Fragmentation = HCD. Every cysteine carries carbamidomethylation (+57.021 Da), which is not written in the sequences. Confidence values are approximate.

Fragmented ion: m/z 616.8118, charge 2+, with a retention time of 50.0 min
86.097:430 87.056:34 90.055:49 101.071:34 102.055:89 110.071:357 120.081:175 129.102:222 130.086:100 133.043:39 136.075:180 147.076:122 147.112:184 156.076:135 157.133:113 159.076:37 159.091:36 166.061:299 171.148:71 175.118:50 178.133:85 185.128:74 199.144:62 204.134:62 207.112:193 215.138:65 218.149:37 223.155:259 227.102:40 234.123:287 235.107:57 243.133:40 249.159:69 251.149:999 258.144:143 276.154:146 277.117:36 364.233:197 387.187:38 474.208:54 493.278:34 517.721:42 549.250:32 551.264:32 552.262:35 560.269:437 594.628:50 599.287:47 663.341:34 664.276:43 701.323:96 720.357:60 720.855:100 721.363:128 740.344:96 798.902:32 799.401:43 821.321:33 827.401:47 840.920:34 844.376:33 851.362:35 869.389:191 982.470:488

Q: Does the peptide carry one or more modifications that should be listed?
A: Modifications to report: none.

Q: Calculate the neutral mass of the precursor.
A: The m/z less the proton mass (1.00728), all multiplied by 2, is 1231.609 Da.

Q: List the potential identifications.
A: {"LHLESTFEEK": "99%"}

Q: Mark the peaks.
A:
251.149  b2
982.470  y8
560.269  y9²⁺
86.097  imm. L/I
110.071  imm. H
223.155  a2
129.102  y1-H2O
364.233  b3
869.389  y7
147.112  y1
120.081  imm. F
276.154  y2
258.144  y2-H2O
130.086  y1-NH3
740.344  y6
102.055  imm. E
215.138  int(LE-CO)
243.133  int(LE)
387.187  y3-H2O
277.117  int(FE)
552.262  y4
493.278  b4
663.341  b6-H2O
551.264  y9-H2O²⁺

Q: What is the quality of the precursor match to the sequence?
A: Calculated m/z 616.8115 implies an error of +0.5 ppm.

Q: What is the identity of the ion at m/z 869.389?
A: The peak at m/z 869.389 belongs to y7, i.e. the last 7 residues (ESTFEEK), charge 1+.

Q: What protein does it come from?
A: Zinc finger C3H1 domain-containing protein (ZFC3H1, O60293), residues 1441 to 1450.